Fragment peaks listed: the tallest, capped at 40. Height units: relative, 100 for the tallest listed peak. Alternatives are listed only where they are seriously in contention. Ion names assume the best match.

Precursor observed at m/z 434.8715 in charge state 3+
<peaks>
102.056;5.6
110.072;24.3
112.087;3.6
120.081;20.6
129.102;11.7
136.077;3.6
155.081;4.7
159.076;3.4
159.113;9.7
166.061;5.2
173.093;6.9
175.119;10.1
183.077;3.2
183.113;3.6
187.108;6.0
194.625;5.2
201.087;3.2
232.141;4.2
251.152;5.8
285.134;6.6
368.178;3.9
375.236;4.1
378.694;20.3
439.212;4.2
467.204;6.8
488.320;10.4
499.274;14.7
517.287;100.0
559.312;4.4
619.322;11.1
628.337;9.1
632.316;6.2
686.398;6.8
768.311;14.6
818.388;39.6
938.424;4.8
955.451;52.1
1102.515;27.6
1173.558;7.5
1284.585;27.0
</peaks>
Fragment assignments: y1 = 175.119; y2 = 232.141; y3²⁺ = 194.625; y4 = 517.287; y5 = 632.316; y6 = 818.388; y7 = 955.451; y8 = 1102.515; y8³⁺ = 368.178; y9 = 1173.558; b2 = 201.087; y4-H2O = 499.274; y7-NH3 = 938.424; b2-H2O = 183.077; b4-H2O = 467.204; b6-H2O = 768.311; a1 = 102.056; a2 = 173.093; int FH = 285.134; immonium H = 110.072; immonium R-NH3 = 112.087; immonium F = 120.081
Candidate: EAFHWDERGR [99%]
Modifications: none
Elemental formula: C57H79N19O17
Theoretical neutral mass: 1301.5901 Da
Matched intensity: 71%
Bond coverage: 9 of 9
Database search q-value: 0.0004
Neutral mass: 1301.593 Da
Order not fixed by the main ion series: none

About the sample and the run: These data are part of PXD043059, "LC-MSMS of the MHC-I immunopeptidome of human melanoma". Sample species: Homo sapiens. Sample conditions: extract: MHC class I immunoprecipitated peptides. Enzyme: none (no digestion step). MS used: orbitrap.